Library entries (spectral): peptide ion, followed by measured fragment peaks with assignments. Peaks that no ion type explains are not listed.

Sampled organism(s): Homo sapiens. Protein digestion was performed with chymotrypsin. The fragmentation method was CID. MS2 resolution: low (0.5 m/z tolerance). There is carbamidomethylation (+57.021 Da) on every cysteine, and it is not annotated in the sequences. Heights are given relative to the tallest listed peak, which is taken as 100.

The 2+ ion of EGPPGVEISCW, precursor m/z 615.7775
365.2 10 y2
452.2 66 y3
453.1 10 y3 M+1
519.3 6 b6-H2O
537.3 94 b6
538.3 16 b6 M+1
565.3 26 y4
566.2 8 y4 M+1
606.6 42 parent-H2O²⁺
666.3 24 b7
667.3 9 b7 M+1
694.3 100 y5
695.2 21 y5 M+1
761.3 6 b8-H2O
779.4 96 b8
780.4 22 b8 M+1
793.4 4 y6
866.4 11 b9
1026.4 12 b10
1027.5 6 b10 M+1
ID confidence: very strong, 99%

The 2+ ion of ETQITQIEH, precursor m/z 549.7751
267.1 2 y2-H2O
285.1 5 y2
341.2 23 b3-H2O
359.2 4 b3
398.2 16 y3
399.2 2 y3 M+1
434.7 9 y7²⁺
454.2 44 b4-H2O
472.2 7 b4
473.1 2 b4 M+1
526.3 18 y4
527.3 5 y4 M+1
540.9 65 parent-H2O²⁺
555.2 7 b5-H2O
627.3 100 y5
628.3 17 y5 M+1
683.3 4 b6-H2O
701.4 2 b6
740.4 18 y6
741.4 3 y6 M+1
796.5 7 b7-H2O
868.5 5 y7
ID confidence: very strong, 99%

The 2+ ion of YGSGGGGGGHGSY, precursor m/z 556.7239
182.1 3 y1
221.2 8 b2
269.1 2 y2
347.2 4 b4-H2O
365.2 2 b4
404.2 5 b5-H2O
422.3 4 b5
437.8 23 y11-H2O²⁺
446.9 13 y11²⁺
461.3 4 b6-H2O
466.4 12 b12²⁺ or y12-H2O²⁺
475.2 5 y12²⁺
479.3 2 b6
518.3 3 b7-H2O
520.4 6 y5
521.3 2 y5 M+1
536.3 2 b7
547.8 100 parent-H2O²⁺
577.3 6 y6
634.3 9 y7
635.3 2 y7 M+1
673.3 4 y8-H2O
691.3 19 y8
692.3 3 y8 M+1
748.3 18 y9
749.3 4 y9 M+1
787.3 9 b10
805.4 22 y10
806.3 4 y10 M+1
844.4 4 b11
874.4 3 y11-H2O
892.4 23 y11
893.4 5 y11 M+1
949.4 10 y12
950.4 3 y12 M+1
ID confidence: very strong, 99%

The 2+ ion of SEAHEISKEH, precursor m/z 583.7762
267.1 8 y2-H2O
288.2 9 b3
425.3 100 b4
426.3 15 b4 M+1
440.3 25 y7²⁺
475.9 42 y8²⁺
500.2 18 y4
540.3 17 y9²⁺
554.2 20 b5
555.3 5 b5 M+1
574.9 94 parent-H2O²⁺
613.3 19 y5
649.2 4 b6-H2O
667.3 18 b6
668.3 4 b6 M+1
724.4 6 y6-H2O
736.4 5 b7-H2O
742.3 23 y6
754.3 5 b7
879.5 8 y7
882.4 6 b8
932.5 4 y8-H2O
993.5 23 b9-H2O
994.6 5 b9-H2O M+1
1011.5 14 b9
ID confidence: very strong, 99%

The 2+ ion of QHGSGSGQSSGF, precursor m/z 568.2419
166.1 13 y1
223.1 34 y2
310.2 22 y3
379.2 12 y4-H2O
397.2 36 y4
485.9 55 b11²⁺
525.3 59 y5
554.2 10 b6
559.2 100 parent-H2O²⁺
721.3 10 b8-H2O
722.3 35 b8-NH3
726.3 14 y8
739.3 50 b8
740.3 12 b8 M+1
808.3 11 b9-H2O
809.3 20 b9-NH3
826.4 26 b9
895.4 10 b10-H2O
896.4 17 b10-NH3
913.4 28 b10
953.4 23 b11-NH3
970.5 11 b11
ID confidence: very strong, 99%

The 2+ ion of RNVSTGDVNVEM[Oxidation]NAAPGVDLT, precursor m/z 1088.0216
601.3 79 y6
602.3 23 y6 M+1
672.4 16 y7
673.4 5 y7 M+1
730.4 7 b7
829.4 10 b8
830.5 5 b8 M+1
914.6 21 b18²⁺
943.5 5 b9
1028.8 32 b20²⁺
1042.5 18 b10
1043.5 10 b10 M+1
1133.5 7 y11
1134.5 6 y11 M+1
1171.6 8 b11
1172.6 5 b11 M+1
1346.6 6 y13
1503.7 14 b14
1504.7 16 b14 M+1
1557.7 8 b15-NH3
1574.7 100 b15
1575.8 94 b15 M+1
ID confidence: very strong, 99%